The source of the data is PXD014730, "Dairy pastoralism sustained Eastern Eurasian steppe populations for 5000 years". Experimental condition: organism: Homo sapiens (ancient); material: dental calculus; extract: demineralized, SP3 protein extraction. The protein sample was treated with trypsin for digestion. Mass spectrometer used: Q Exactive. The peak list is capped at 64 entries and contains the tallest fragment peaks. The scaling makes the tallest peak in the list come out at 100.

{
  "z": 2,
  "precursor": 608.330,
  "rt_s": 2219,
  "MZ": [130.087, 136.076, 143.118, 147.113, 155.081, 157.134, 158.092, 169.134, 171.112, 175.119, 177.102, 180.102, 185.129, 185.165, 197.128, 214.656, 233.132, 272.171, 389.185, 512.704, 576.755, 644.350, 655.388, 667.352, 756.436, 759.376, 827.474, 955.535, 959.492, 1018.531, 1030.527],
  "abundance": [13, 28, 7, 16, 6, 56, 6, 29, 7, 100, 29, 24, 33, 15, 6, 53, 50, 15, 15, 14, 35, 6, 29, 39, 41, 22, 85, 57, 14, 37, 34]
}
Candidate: M(+15.99)LQATGVVQPR - 99%
Annotated peaks: 175.119 (y1) | 272.171 (y2) | 655.388 (y6) | 756.436 (y7) | 827.474 (y8) | 955.535 (y9) | 389.185 (b3) | 158.092 (y1-NH3) | 197.128 (b2-CH4SO) | 233.132 (a2)